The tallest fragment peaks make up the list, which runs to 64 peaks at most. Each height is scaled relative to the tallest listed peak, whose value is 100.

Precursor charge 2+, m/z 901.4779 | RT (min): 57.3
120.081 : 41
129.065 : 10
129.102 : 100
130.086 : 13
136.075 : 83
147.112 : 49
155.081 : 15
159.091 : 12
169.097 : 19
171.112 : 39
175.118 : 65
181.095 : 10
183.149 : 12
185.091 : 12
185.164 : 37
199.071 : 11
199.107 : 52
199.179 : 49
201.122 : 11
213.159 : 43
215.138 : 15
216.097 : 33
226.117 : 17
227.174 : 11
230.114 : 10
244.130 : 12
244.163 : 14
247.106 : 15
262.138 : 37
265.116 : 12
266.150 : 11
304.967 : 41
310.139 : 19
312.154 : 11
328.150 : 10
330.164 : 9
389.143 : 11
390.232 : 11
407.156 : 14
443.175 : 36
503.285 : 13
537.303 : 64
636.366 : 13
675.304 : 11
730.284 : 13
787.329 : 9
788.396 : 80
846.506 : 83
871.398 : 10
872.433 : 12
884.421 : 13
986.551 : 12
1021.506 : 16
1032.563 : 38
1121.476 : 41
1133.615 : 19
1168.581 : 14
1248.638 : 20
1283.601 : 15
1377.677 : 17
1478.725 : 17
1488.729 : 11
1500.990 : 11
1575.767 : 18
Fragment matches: y1 147.11; y2 262.14; y3 390.23; y4 537.30; y5 636.37; y7 846.51; y9 1032.56; y10 1133.62; y11 1248.64; y12 1377.68; y13 1478.73; y14 1575.77; y14 2+ 788.40; b2 227.17; y1-H2O 129.10; y1-NH3 130.09; y2-H2O 244.13; a2 199.18; PTE-H2O internal 310.14; PTE internal 328.15; PTED internal 443.18; F immonium 120.08
Best hit: LLPTEDTGEPLVFKDK
Assignment confidence: secure
Formula: C82H132N18O27
Precursor mass error: -5.4 ppm
Explained intensity: 47%
Bond coverage: 12 of 15
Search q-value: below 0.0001
Taxon: Mus musculus
Measured neutral mass: 1800.941 Da
Order not fixed by the main ion series: G8-E9, P10-L11

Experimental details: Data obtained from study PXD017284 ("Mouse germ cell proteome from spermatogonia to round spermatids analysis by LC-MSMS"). The sample originates from Mus musculus. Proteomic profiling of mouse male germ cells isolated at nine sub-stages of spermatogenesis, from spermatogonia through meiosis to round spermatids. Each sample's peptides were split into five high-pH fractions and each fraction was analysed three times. Sample conditions: material: male germ cells; fraction: fraction 1. Digestion was done with trypsin. Instrument and fragmentation method: Q Exactive HF, HCD.